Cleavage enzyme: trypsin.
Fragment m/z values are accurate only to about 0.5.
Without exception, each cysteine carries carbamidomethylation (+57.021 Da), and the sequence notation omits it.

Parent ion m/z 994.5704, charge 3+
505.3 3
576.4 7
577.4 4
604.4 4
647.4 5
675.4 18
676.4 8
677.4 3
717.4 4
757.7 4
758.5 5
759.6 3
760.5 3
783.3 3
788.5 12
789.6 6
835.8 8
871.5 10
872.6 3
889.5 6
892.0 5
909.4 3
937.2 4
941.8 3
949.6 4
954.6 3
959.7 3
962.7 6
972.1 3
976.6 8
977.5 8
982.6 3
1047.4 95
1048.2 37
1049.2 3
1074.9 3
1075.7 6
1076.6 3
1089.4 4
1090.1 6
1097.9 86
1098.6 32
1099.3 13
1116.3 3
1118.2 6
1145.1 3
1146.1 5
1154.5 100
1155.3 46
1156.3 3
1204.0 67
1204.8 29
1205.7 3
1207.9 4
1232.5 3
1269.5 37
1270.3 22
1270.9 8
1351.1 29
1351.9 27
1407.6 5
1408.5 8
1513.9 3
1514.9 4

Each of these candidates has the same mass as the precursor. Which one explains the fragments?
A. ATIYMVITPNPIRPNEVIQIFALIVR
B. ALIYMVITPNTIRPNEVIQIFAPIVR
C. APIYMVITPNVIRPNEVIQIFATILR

APIYMVITPNVIRPNEVIQIFATILR (C). b and y ions matched to peaks: 3 for A, 4 for B and 20 for C.

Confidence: 99%
Peaks accounted for: 1154.5: y20++, 1047.4: y18++, 1097.9: y19++, 1204.0: y21++, 1269.5: y22++, 1351.1: y23++, 675.4: b6+, 788.5: b7+, 871.5: b8-H2O+, 676.4: b6+ isotope, 835.8: y14++, 576.4: b5+, 789.6: b7+ isotope, 889.5: b8+, 1407.6: y24++, 892.0: y15++, 757.7: y13++, 1514.9: y13+ isotope, 941.8: y16++, 954.6: b17++, 1513.9: y13+, 872.6: b8-H2O+ isotope